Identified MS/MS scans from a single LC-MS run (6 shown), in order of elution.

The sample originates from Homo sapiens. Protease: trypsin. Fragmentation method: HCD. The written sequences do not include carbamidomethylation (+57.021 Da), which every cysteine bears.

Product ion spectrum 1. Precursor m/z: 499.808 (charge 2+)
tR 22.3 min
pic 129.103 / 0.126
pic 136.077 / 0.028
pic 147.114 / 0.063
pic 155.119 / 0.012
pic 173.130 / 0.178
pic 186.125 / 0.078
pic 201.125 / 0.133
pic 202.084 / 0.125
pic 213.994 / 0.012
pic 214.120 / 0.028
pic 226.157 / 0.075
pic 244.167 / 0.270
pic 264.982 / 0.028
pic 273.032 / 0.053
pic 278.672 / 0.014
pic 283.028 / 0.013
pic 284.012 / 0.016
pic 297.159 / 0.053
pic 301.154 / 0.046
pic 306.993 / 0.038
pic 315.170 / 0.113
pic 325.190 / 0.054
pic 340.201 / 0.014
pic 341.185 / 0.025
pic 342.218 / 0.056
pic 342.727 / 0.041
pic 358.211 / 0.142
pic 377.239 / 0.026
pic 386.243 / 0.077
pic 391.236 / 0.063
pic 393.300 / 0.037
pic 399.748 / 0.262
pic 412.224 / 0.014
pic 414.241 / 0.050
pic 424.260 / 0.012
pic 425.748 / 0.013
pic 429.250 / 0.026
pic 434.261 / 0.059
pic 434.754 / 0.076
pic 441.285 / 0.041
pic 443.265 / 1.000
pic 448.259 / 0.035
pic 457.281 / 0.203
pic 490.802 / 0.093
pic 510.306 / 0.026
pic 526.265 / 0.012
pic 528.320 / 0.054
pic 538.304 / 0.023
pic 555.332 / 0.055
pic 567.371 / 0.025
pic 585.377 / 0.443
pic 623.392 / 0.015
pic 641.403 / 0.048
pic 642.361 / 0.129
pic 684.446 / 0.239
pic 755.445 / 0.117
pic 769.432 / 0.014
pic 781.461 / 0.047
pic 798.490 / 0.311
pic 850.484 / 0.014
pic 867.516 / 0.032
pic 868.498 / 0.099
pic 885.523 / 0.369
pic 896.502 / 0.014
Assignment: ISNVKVNPK 99%
Mods: none
Cleavages seen: 8 of 8
Source protein: Peptidylprolyl isomerase domain and WD repeat-containing protein 1 (PPWD1, Q96BP3)
Position in protein: 622-630
Organism: Homo sapiens
Precursor neutral mass: 997.601 Da
Assigned peaks:
pic 129.103 / 0.126 <y1-18>
pic 136.077 / 0.028 <unassigned>
pic 147.114 / 0.063 <y1>
pic 155.119 / 0.012 <unassigned>
pic 173.130 / 0.178 <a2>
pic 186.125 / 0.078 <int. NV-28>
pic 201.125 / 0.133 <b2>
pic 202.084 / 0.125 <int. SN>
pic 213.994 / 0.012 <unassigned>
pic 214.120 / 0.028 <int. NV>
pic 226.157 / 0.075 <y2-18>
pic 244.167 / 0.270 <y2>
pic 264.982 / 0.028 <unassigned>
pic 273.032 / 0.053 <unassigned>
pic 278.672 / 0.014 <unassigned>
pic 283.028 / 0.013 <unassigned>
pic 284.012 / 0.016 <unassigned>
pic 297.159 / 0.053 <b3-18>
pic 301.154 / 0.046 <int. SNV>
pic 306.993 / 0.038 <unassigned>
pic 315.170 / 0.113 <b3>
pic 325.190 / 0.054 <unassigned>
pic 340.201 / 0.014 <y3-18>
pic 341.185 / 0.025 <y3-17>
pic 342.218 / 0.056 <int. NVK>
pic 342.727 / 0.041 <y6^2>
pic 358.211 / 0.142 <y3>
pic 377.239 / 0.026 <unassigned>
pic 386.243 / 0.077 <a4>
pic 391.236 / 0.063 <y7-17^2>
pic 393.300 / 0.037 <unassigned>
pic 399.748 / 0.262 <y7^2>
pic 412.224 / 0.014 <unassigned>
pic 414.241 / 0.050 <b4>
pic 424.260 / 0.012 <unassigned>
pic 425.748 / 0.013 <unassigned>
pic 429.250 / 0.026 <int. SNVK>
pic 434.261 / 0.059 <y8-18^2>
pic 434.754 / 0.076 <y8-17^2>
pic 441.285 / 0.041 <int. NVKV>
pic 443.265 / 1.000 <y8^2>
pic 448.259 / 0.035 <unassigned>
pic 457.281 / 0.203 <y4>
pic 490.802 / 0.093 <precursor-18^2>
pic 510.306 / 0.026 <unassigned>
pic 526.265 / 0.012 <unassigned>
pic 528.320 / 0.054 <unassigned>
pic 538.304 / 0.023 <unassigned>
pic 555.332 / 0.055 <unassigned>
pic 567.371 / 0.025 <unassigned>
pic 585.377 / 0.443 <y5>
pic 623.392 / 0.015 <b6-18>
pic 641.403 / 0.048 <b6>
pic 642.361 / 0.129 <unassigned>
pic 684.446 / 0.239 <y6>
pic 755.445 / 0.117 <b7>
pic 769.432 / 0.014 <unassigned>
pic 781.461 / 0.047 <y7-17>
pic 798.490 / 0.311 <y7>
pic 850.484 / 0.014 <unassigned>
pic 867.516 / 0.032 <y8-18>
pic 868.498 / 0.099 <y8-17>
pic 885.523 / 0.369 <y8>
pic 896.502 / 0.014 <unassigned>

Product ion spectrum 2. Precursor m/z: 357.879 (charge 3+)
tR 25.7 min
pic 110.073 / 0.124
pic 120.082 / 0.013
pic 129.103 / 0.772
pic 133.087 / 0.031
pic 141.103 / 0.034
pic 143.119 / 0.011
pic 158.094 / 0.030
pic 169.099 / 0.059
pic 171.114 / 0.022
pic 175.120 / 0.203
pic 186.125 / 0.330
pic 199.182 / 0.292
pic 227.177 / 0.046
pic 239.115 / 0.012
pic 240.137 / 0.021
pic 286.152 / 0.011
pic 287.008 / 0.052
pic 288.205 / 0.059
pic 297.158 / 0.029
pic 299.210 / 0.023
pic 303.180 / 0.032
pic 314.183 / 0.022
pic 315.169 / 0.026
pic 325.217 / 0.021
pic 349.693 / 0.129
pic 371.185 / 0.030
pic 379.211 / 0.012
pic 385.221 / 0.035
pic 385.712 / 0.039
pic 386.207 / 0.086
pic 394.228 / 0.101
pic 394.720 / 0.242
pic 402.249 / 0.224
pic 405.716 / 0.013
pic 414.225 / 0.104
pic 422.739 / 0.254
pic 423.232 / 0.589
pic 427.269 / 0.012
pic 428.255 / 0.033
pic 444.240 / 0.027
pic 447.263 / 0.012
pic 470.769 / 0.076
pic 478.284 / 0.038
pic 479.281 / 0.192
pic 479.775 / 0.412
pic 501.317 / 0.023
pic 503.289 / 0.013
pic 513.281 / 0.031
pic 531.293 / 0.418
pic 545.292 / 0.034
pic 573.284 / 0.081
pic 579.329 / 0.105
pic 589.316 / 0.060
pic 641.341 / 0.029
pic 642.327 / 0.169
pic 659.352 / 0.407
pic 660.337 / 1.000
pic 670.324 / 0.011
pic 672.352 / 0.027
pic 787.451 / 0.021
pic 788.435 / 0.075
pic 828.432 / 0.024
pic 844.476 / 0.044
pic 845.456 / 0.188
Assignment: ILGKQ(deam)ENIR 99%
Mods: deamidation on Q5
Cleavages seen: 8 of 8
Source protein: Peptidylprolyl isomerase domain and WD repeat-containing protein 1 (PPWD1, Q96BP3)
Position in protein: 391-399
Organism: Homo sapiens
Precursor neutral mass: 1070.615 Da
Assigned peaks:
pic 110.073 / 0.124 <unassigned>
pic 120.082 / 0.013 <unassigned>
pic 129.103 / 0.772 <unassigned>
pic 133.087 / 0.031 <unassigned>
pic 141.103 / 0.034 <unassigned>
pic 143.119 / 0.011 <int. LG-28>
pic 158.094 / 0.030 <y1-17>
pic 169.099 / 0.059 <unassigned>
pic 171.114 / 0.022 <int. LG>
pic 175.120 / 0.203 <y1>
pic 186.125 / 0.330 <int. GK>
pic 199.182 / 0.292 <a2>
pic 227.177 / 0.046 <b2>
pic 239.115 / 0.012 <unassigned>
pic 240.137 / 0.021 <unassigned>
pic 286.152 / 0.011 <unassigned>
pic 287.008 / 0.052 <unassigned>
pic 288.205 / 0.059 <y2>
pic 297.158 / 0.029 <unassigned>
pic 299.210 / 0.023 <int. LGK>
pic 303.180 / 0.032 <unassigned>
pic 314.183 / 0.022 <unassigned>
pic 315.169 / 0.026 <int. GKQ(deam)>
pic 325.217 / 0.021 <unassigned>
pic 349.693 / 0.129 <unassigned>
pic 371.185 / 0.030 <unassigned>
pic 379.211 / 0.012 <unassigned>
pic 385.221 / 0.035 <y3-17>
pic 385.712 / 0.039 <y6-18^2>
pic 386.207 / 0.086 <y6-17^2>
pic 394.228 / 0.101 <unassigned>
pic 394.720 / 0.242 <y6^2>
pic 402.249 / 0.224 <y3>
pic 405.716 / 0.013 <unassigned>
pic 414.225 / 0.104 <y7-18^2>
pic 422.739 / 0.254 <unassigned>
pic 423.232 / 0.589 <y7^2>
pic 427.269 / 0.012 <unassigned>
pic 428.255 / 0.033 <int. LGKQ(deam)>
pic 444.240 / 0.027 <unassigned>
pic 447.263 / 0.012 <unassigned>
pic 470.769 / 0.076 <y8-18^2>
pic 478.284 / 0.038 <unassigned>
pic 479.281 / 0.192 <unassigned>
pic 479.775 / 0.412 <y8^2>
pic 501.317 / 0.023 <unassigned>
pic 503.289 / 0.013 <unassigned>
pic 513.281 / 0.031 <y4-18>
pic 531.293 / 0.418 <y4>
pic 545.292 / 0.034 <unassigned>
pic 573.284 / 0.081 <unassigned>
pic 579.329 / 0.105 <unassigned>
pic 589.316 / 0.060 <unassigned>
pic 641.341 / 0.029 <unassigned>
pic 642.327 / 0.169 <y5-18>
pic 659.352 / 0.407 <unassigned>
pic 660.337 / 1.000 <y5>
pic 670.324 / 0.011 <unassigned>
pic 672.352 / 0.027 <unassigned>
pic 787.451 / 0.021 <unassigned>
pic 788.435 / 0.075 <y6>
pic 828.432 / 0.024 <y7-17>
pic 844.476 / 0.044 <unassigned>
pic 845.456 / 0.188 <y7>

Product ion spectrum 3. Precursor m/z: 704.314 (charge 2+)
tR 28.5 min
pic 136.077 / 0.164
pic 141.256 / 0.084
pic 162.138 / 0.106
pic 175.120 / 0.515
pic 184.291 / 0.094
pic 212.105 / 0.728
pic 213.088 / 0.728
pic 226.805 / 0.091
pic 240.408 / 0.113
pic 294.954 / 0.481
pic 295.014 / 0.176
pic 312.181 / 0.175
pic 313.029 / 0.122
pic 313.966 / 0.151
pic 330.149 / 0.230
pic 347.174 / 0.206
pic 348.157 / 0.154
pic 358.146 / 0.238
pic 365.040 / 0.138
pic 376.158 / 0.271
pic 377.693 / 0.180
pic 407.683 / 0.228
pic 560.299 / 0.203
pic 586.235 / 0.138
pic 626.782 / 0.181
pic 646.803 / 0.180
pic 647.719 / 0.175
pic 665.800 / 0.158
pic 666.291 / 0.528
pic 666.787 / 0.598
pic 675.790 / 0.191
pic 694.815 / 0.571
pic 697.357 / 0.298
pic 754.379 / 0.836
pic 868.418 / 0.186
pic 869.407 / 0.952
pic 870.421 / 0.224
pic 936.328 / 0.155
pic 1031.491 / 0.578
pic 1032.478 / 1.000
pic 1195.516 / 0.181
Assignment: (ac)-NGYYNGHTFHR 90%
Mods: acetylation on the N-terminus
Cleavages seen: 7 of 10
Source protein: Peptidylprolyl isomerase domain and WD repeat-containing protein 1 (PPWD1, Q96BP3)
Position in protein: 525-535
Organism: Homo sapiens
Precursor neutral mass: 1406.613 Da
Assigned peaks:
pic 136.077 / 0.164 <imm. Y>
pic 141.256 / 0.084 <unassigned>
pic 162.138 / 0.106 <unassigned>
pic 175.120 / 0.515 <y1>
pic 184.291 / 0.094 <unassigned>
pic 212.105 / 0.728 <unassigned>
pic 213.088 / 0.728 <unassigned>
pic 226.805 / 0.091 <unassigned>
pic 240.408 / 0.113 <unassigned>
pic 294.954 / 0.481 <unassigned>
pic 295.014 / 0.176 <unassigned>
pic 312.181 / 0.175 <y2>
pic 313.029 / 0.122 <unassigned>
pic 313.966 / 0.151 <unassigned>
pic 330.149 / 0.230 <unassigned>
pic 347.174 / 0.206 <unassigned>
pic 348.157 / 0.154 <unassigned>
pic 358.146 / 0.238 <unassigned>
pic 365.040 / 0.138 <unassigned>
pic 376.158 / 0.271 <unassigned>
pic 377.693 / 0.180 <y6^2>
pic 407.683 / 0.228 <unassigned>
pic 560.299 / 0.203 <y4>
pic 586.235 / 0.138 <unassigned>
pic 626.782 / 0.181 <unassigned>
pic 646.803 / 0.180 <unassigned>
pic 647.719 / 0.175 <unassigned>
pic 665.800 / 0.158 <unassigned>
pic 666.291 / 0.528 <unassigned>
pic 666.787 / 0.598 <unassigned>
pic 675.790 / 0.191 <unassigned>
pic 694.815 / 0.571 <unassigned>
pic 697.357 / 0.298 <y5>
pic 754.379 / 0.836 <y6>
pic 868.418 / 0.186 <y7>
pic 869.407 / 0.952 <unassigned>
pic 870.421 / 0.224 <unassigned>
pic 936.328 / 0.155 <unassigned>
pic 1031.491 / 0.578 <y8>
pic 1032.478 / 1.000 <unassigned>
pic 1195.516 / 0.181 <unassigned>

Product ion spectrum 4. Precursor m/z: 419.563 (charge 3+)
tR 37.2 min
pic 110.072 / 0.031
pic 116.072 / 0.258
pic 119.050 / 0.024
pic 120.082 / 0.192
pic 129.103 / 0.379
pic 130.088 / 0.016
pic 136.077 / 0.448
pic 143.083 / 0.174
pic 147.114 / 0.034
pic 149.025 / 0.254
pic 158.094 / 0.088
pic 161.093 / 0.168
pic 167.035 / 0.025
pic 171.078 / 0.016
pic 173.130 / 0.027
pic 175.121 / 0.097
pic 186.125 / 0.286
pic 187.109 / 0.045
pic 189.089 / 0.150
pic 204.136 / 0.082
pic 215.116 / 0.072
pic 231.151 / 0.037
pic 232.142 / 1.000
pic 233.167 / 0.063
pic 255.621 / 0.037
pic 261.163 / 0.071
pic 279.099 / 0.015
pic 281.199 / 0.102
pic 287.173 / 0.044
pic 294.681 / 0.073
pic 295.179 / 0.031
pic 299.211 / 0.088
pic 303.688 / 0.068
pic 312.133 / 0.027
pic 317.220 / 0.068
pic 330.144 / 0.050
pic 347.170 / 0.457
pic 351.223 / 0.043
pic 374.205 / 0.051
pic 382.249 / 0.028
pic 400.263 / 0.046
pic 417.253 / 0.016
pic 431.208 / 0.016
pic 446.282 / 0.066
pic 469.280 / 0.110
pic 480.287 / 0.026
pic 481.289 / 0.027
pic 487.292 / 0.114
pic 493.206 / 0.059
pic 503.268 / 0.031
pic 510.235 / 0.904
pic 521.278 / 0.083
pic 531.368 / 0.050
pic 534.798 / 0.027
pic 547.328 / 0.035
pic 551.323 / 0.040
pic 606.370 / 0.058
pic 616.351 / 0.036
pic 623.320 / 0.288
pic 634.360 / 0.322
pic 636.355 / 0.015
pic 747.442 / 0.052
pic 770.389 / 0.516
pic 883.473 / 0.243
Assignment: STGKIFIYDGR 99%
Mods: none
Cleavages seen: 8 of 10
Source protein: Peptidylprolyl isomerase domain and WD repeat-containing protein 1 (PPWD1, Q96BP3)
Position in protein: 199-209
Organism: Homo sapiens
Precursor neutral mass: 1255.667 Da
Assigned peaks:
pic 110.072 / 0.031 <unassigned>
pic 116.072 / 0.258 <unassigned>
pic 119.050 / 0.024 <unassigned>
pic 120.082 / 0.192 <imm. F>
pic 129.103 / 0.379 <unassigned>
pic 130.088 / 0.016 <unassigned>
pic 136.077 / 0.448 <imm. Y>
pic 143.083 / 0.174 <unassigned>
pic 147.114 / 0.034 <unassigned>
pic 149.025 / 0.254 <unassigned>
pic 158.094 / 0.088 <y1-17>
pic 161.093 / 0.168 <a2>
pic 167.035 / 0.025 <unassigned>
pic 171.078 / 0.016 <b2-18>
pic 173.130 / 0.027 <unassigned>
pic 175.121 / 0.097 <y1>
pic 186.125 / 0.286 <int. GK>
pic 187.109 / 0.045 <unassigned>
pic 189.089 / 0.150 <b2>
pic 204.136 / 0.082 <unassigned>
pic 215.116 / 0.072 <y2-17>
pic 231.151 / 0.037 <unassigned>
pic 232.142 / 1.000 <y2>
pic 233.167 / 0.063 <int. IF-28>
pic 255.621 / 0.037 <y4^2>
pic 261.163 / 0.071 <int. IF>
pic 279.099 / 0.015 <int. YD>
pic 281.199 / 0.102 <unassigned>
pic 287.173 / 0.044 <int. TGK>
pic 294.681 / 0.073 <unassigned>
pic 295.179 / 0.031 <unassigned>
pic 299.211 / 0.088 <int. GKI>
pic 303.688 / 0.068 <unassigned>
pic 312.133 / 0.027 <unassigned>
pic 317.220 / 0.068 <unassigned>
pic 330.144 / 0.050 <y3-17>
pic 347.170 / 0.457 <y3>
pic 351.223 / 0.043 <unassigned>
pic 374.205 / 0.051 <b4>
pic 382.249 / 0.028 <unassigned>
pic 400.263 / 0.046 <unassigned>
pic 417.253 / 0.016 <unassigned>
pic 431.208 / 0.016 <unassigned>
pic 446.282 / 0.066 <int. GKIF>
pic 469.280 / 0.110 <b5-18>
pic 480.287 / 0.026 <unassigned>
pic 481.289 / 0.027 <unassigned>
pic 487.292 / 0.114 <b5>
pic 493.206 / 0.059 <y4-17>
pic 503.268 / 0.031 <unassigned>
pic 510.235 / 0.904 <y4>
pic 521.278 / 0.083 <unassigned>
pic 531.368 / 0.050 <unassigned>
pic 534.798 / 0.027 <y9^2>
pic 547.328 / 0.035 <unassigned>
pic 551.323 / 0.040 <unassigned>
pic 606.370 / 0.058 <a6>
pic 616.351 / 0.036 <b6-18>
pic 623.320 / 0.288 <y5>
pic 634.360 / 0.322 <b6>
pic 636.355 / 0.015 <unassigned>
pic 747.442 / 0.052 <b7>
pic 770.389 / 0.516 <y6>
pic 883.473 / 0.243 <y7>

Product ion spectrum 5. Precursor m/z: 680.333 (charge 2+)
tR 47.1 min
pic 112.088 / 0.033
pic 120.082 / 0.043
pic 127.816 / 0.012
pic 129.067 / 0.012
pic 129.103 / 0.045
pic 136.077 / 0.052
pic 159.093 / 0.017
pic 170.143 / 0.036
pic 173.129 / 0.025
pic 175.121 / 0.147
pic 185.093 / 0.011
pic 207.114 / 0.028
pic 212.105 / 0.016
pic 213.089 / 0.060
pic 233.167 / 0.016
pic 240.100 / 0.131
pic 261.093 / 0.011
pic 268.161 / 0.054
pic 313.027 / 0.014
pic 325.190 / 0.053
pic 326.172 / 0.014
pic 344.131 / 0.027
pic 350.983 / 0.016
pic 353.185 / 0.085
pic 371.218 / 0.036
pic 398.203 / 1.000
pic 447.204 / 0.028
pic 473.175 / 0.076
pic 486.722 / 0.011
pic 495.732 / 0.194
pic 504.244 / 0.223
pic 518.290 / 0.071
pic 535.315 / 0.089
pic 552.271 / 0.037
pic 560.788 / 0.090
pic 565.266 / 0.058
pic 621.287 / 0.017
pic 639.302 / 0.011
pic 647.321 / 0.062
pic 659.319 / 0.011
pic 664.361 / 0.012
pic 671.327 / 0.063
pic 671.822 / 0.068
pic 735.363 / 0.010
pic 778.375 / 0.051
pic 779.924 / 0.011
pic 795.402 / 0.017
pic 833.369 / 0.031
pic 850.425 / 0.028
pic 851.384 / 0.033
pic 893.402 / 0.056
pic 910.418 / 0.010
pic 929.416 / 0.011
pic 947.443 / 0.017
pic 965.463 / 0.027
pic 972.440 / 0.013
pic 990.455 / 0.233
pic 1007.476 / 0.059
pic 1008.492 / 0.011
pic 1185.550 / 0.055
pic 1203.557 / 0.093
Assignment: (pyro)-QQLPDMEFGRR 99%
Mods: cyclisation to pyroglutamate on the N-terminus
Cleavages seen: 6 of 10
Source protein: Peptidylprolyl isomerase domain and WD repeat-containing protein 1 (PPWD1, Q96BP3)
Position in protein: 333-343
Organism: Homo sapiens
Precursor neutral mass: 1358.651 Da
Assigned peaks:
pic 112.088 / 0.033 <imm. R-17>
pic 120.082 / 0.043 <imm. F>
pic 127.816 / 0.012 <unassigned>
pic 129.067 / 0.012 <unassigned>
pic 129.103 / 0.045 <unassigned>
pic 136.077 / 0.052 <unassigned>
pic 159.093 / 0.017 <unassigned>
pic 170.143 / 0.036 <unassigned>
pic 173.129 / 0.025 <unassigned>
pic 175.121 / 0.147 <y1>
pic 185.093 / 0.011 <int. PD-28>
pic 207.114 / 0.028 <unassigned>
pic 212.105 / 0.016 <a2>
pic 213.089 / 0.060 <int. PD>
pic 233.167 / 0.016 <unassigned>
pic 240.100 / 0.131 <b2>
pic 261.093 / 0.011 <int. ME>
pic 268.161 / 0.054 <unassigned>
pic 313.027 / 0.014 <unassigned>
pic 325.190 / 0.053 <a3>
pic 326.172 / 0.014 <int. LPD>
pic 344.131 / 0.027 <int. PDM>
pic 350.983 / 0.016 <unassigned>
pic 353.185 / 0.085 <b3>
pic 371.218 / 0.036 <y3-17>
pic 398.203 / 1.000 <y6^2>
pic 447.204 / 0.028 <y7-17^2>
pic 473.175 / 0.076 <int. PDME>
pic 486.722 / 0.011 <unassigned>
pic 495.732 / 0.194 <y8-17^2>
pic 504.244 / 0.223 <y8^2>
pic 518.290 / 0.071 <y4-17>
pic 535.315 / 0.089 <y4>
pic 552.271 / 0.037 <y9-17^2>
pic 560.788 / 0.090 <y9^2>
pic 565.266 / 0.058 <b5>
pic 621.287 / 0.017 <unassigned>
pic 639.302 / 0.011 <unassigned>
pic 647.321 / 0.062 <unassigned>
pic 659.319 / 0.011 <unassigned>
pic 664.361 / 0.012 <y5>
pic 671.327 / 0.063 <precursor-18^2>
pic 671.822 / 0.068 <precursor-17^2>
pic 735.363 / 0.010 <unassigned>
pic 778.375 / 0.051 <y6-17>
pic 779.924 / 0.011 <unassigned>
pic 795.402 / 0.017 <y6>
pic 833.369 / 0.031 <unassigned>
pic 850.425 / 0.028 <unassigned>
pic 851.384 / 0.033 <unassigned>
pic 893.402 / 0.056 <y7-17>
pic 910.418 / 0.010 <unassigned>
pic 929.416 / 0.011 <unassigned>
pic 947.443 / 0.017 <unassigned>
pic 965.463 / 0.027 <unassigned>
pic 972.440 / 0.013 <unassigned>
pic 990.455 / 0.233 <y8-17>
pic 1007.476 / 0.059 <y8>
pic 1008.492 / 0.011 <unassigned>
pic 1185.550 / 0.055 <b10>
pic 1203.557 / 0.093 <unassigned>

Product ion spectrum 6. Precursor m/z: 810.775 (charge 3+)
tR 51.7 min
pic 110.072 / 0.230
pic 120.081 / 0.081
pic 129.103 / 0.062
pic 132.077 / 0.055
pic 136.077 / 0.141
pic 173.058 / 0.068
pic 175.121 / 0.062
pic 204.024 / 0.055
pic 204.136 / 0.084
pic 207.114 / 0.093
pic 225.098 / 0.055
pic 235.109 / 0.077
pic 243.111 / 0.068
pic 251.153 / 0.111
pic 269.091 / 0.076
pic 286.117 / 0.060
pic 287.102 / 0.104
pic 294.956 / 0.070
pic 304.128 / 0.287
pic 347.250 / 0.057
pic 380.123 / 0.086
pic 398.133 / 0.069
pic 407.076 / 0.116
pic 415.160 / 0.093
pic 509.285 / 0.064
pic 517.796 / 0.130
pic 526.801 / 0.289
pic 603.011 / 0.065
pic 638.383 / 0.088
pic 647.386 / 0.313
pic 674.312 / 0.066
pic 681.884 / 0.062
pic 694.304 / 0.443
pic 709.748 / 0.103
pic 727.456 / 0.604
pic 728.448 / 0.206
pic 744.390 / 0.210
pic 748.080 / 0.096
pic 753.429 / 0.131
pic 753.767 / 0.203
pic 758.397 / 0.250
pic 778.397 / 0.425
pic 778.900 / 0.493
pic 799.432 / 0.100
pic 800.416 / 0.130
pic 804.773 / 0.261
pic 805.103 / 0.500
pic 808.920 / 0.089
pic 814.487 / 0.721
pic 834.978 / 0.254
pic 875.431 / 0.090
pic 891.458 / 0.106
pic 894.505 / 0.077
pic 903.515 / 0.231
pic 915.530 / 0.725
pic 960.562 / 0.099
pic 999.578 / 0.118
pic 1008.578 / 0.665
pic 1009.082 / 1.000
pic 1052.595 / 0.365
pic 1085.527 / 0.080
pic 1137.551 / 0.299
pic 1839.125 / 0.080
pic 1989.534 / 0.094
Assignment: GDNQPLHIFDKLHTSPLTQIR 99%
Mods: none
Cleavages seen: 11 of 20
Source protein: Peptidylprolyl isomerase domain and WD repeat-containing protein 1 (PPWD1, Q96BP3)
Position in protein: 210-230
Organism: Homo sapiens
Precursor neutral mass: 2429.303 Da
Assigned peaks:
pic 110.072 / 0.230 <imm. H>
pic 120.081 / 0.081 <imm. F>
pic 129.103 / 0.062 <unassigned>
pic 132.077 / 0.055 <unassigned>
pic 136.077 / 0.141 <unassigned>
pic 173.058 / 0.068 <b2>
pic 175.121 / 0.062 <y1>
pic 204.024 / 0.055 <unassigned>
pic 204.136 / 0.084 <unassigned>
pic 207.114 / 0.093 <unassigned>
pic 225.098 / 0.055 <unassigned>
pic 235.109 / 0.077 <unassigned>
pic 243.111 / 0.068 <int. NQ>
pic 251.153 / 0.111 <int. LH>
pic 269.091 / 0.076 <b3-18>
pic 286.117 / 0.060 <unassigned>
pic 287.102 / 0.104 <b3>
pic 294.956 / 0.070 <unassigned>
pic 304.128 / 0.287 <unassigned>
pic 347.250 / 0.057 <unassigned>
pic 380.123 / 0.086 <unassigned>
pic 398.133 / 0.069 <b4-17>
pic 407.076 / 0.116 <unassigned>
pic 415.160 / 0.093 <b4>
pic 509.285 / 0.064 <unassigned>
pic 517.796 / 0.130 <y9-18^2>
pic 526.801 / 0.289 <y9^2>
pic 603.011 / 0.065 <unassigned>
pic 638.383 / 0.088 <y11-18^2>
pic 647.386 / 0.313 <y11^2>
pic 674.312 / 0.066 <unassigned>
pic 681.884 / 0.062 <unassigned>
pic 694.304 / 0.443 <unassigned>
pic 709.748 / 0.103 <unassigned>
pic 727.456 / 0.604 <y6>
pic 728.448 / 0.206 <unassigned>
pic 744.390 / 0.210 <unassigned>
pic 748.080 / 0.096 <unassigned>
pic 753.429 / 0.131 <y19^3>
pic 753.767 / 0.203 <y19^3 isotope>
pic 758.397 / 0.250 <b13^2>
pic 778.397 / 0.425 <unassigned>
pic 778.900 / 0.493 <unassigned>
pic 799.432 / 0.100 <unassigned>
pic 800.416 / 0.130 <b14-17^2>
pic 804.773 / 0.261 <precursor-18^3>
pic 805.103 / 0.500 <precursor-17^3>
pic 808.920 / 0.089 <b14^2>
pic 814.487 / 0.721 <y7>
pic 834.978 / 0.254 <y14^2>
pic 875.431 / 0.090 <unassigned>
pic 891.458 / 0.106 <unassigned>
pic 894.505 / 0.077 <y15-18^2>
pic 903.515 / 0.231 <y15^2>
pic 915.530 / 0.725 <y8>
pic 960.562 / 0.099 <unassigned>
pic 999.578 / 0.118 <y17-18^2>
pic 1008.578 / 0.665 <y17^2>
pic 1009.082 / 1.000 <y17^2 isotope>
pic 1052.595 / 0.365 <y9>
pic 1085.527 / 0.080 <unassigned>
pic 1137.551 / 0.299 <b10>
pic 1839.125 / 0.080 <unassigned>
pic 1989.534 / 0.094 <unassigned>